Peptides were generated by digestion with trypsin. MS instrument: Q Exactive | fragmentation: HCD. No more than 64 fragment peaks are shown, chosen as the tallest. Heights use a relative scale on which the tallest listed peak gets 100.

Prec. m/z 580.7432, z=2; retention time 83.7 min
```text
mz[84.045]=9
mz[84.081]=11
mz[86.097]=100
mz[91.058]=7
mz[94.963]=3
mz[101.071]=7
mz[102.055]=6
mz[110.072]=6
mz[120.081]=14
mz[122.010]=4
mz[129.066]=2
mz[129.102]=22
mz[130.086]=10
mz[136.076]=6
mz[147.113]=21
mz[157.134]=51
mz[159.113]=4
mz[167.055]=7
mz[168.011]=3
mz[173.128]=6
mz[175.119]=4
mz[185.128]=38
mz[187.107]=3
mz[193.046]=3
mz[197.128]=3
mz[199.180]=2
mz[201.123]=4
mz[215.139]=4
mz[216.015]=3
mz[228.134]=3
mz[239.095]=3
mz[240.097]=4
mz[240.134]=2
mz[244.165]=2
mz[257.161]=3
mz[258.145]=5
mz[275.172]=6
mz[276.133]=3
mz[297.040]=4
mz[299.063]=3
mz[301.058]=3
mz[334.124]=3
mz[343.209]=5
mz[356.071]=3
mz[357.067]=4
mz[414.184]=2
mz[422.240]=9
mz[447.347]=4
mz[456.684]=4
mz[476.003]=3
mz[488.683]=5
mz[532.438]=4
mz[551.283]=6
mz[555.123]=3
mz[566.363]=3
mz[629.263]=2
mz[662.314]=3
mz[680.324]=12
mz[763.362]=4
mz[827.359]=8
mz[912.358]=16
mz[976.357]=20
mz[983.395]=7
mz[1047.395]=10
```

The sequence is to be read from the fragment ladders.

A precursor at m/z 580.7432 with charge 2+ means a neutral mass of 1159.472 Da.

Start at 19.018 (water plus a proton) and follow the y series from the C-terminus:
y1 147.113: +128.095 = K
y2 275.172: +128.059 = Q
y3 422.240: +147.068 = F
y4 551.283: +129.043 = E
y5 680.324: +129.041 = E
y6 827.359: +147.035 = M(+15.99)
y7 976.357: +148.998 = C(+45.99)
y8 1047.395: +71.038 = A
MH+ minus the last y ion: 113.08 = L/I

Stepping through the b ions from the N-terminus, beginning from a proton (1.007):
b2 185.128: +184.121 = a gap, perhaps A + L/I
b3 334.124: +148.996 = C(+45.99)

The matching peptide is LAC[Methylthio]M[Oxidation]EEFQK; 1159.471 Da is its calculated mass. Note that the steps do not separate L from I.

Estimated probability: 99%
Identified fragments:
imm. L/I 86.097
a2 157.134
b2 185.128
y1-H2O 129.102
y1 147.113
y7 976.357
y7-CH4SO 912.358
imm. F 120.081
y5 680.324
imm. K-NH3 84.081
y8 1047.395
y1-NH3 130.086
y3 422.240
imm. E-H2O 84.045
y6 827.359
y8-CH4SO 983.395
imm. Q 101.071
y4 551.283
y2 275.172
imm. E 102.055
y2-NH3 258.145
y7++ 488.683
y7-CH4SO++ 456.684
y6-CH4SO 763.362
int C[Methylthio]M[Oxidation] 297.040
b3 334.124
y2-H2O 257.161
int FQ 276.133
int C[Methylthio]M[Oxidation]EE 555.123
y5-H2O 662.314
y6++ 414.184